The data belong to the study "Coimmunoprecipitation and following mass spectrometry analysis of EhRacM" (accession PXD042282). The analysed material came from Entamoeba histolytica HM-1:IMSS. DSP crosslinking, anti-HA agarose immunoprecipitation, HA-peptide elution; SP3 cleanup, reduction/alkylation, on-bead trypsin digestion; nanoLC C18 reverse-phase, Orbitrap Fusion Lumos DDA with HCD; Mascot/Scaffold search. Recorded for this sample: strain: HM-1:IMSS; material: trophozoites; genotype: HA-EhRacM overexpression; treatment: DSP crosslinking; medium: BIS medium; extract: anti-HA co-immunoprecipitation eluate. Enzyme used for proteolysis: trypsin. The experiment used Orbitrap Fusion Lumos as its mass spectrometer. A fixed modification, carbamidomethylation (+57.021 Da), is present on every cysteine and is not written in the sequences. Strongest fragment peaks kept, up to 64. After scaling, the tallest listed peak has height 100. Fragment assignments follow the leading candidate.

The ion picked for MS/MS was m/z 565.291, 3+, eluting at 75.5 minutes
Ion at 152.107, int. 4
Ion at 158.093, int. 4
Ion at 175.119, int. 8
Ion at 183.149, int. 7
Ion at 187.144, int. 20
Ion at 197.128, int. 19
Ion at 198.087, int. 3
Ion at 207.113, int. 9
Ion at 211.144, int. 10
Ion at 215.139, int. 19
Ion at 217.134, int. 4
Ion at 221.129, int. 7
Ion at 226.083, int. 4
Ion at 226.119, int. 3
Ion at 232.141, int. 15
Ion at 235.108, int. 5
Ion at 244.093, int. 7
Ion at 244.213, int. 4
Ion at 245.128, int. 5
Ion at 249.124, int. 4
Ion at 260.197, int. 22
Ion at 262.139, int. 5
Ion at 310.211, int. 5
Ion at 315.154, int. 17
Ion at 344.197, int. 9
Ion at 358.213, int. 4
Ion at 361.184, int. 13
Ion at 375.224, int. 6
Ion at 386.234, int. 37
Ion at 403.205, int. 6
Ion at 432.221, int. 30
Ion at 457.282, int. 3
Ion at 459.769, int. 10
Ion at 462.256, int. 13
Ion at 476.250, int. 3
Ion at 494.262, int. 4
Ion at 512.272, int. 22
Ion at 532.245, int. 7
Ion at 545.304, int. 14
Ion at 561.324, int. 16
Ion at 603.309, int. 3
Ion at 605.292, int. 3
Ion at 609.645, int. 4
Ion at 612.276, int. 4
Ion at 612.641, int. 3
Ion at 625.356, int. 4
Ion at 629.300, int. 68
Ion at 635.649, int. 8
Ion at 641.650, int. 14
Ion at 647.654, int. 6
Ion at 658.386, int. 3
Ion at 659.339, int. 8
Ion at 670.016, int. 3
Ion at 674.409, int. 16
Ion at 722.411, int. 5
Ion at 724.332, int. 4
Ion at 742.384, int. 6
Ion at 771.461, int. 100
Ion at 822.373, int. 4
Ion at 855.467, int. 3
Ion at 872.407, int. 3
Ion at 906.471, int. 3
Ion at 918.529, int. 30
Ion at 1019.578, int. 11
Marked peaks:
| m/z | ion |
|---|---|
| 629.300 | y(5)+ |
| 315.154 | y(5)++ |
| 207.113 | a(2)+ |
| 175.119 | y(1)+ |
| 532.245 | y(4)+ |
| 403.205 | y(3)+ |
| 742.384 | y(6)+ |
| 235.108 | b(2)+ |
| 158.093 | y(1)-NH3+ |
| 822.373 | b(7)-NH3+ |
| 612.276 | y(5)-NH3+ |
| 855.467 | y(7)+ |
Top candidate: AYNTFIELLPENNR
Probability: 99%
Explained intensity: 20%
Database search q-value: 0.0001
Protein's organism: Entamoeba histolytica
Measured neutral mass: 1692.851 Da
Stretches of unproven order: A1-Y2, N3-E7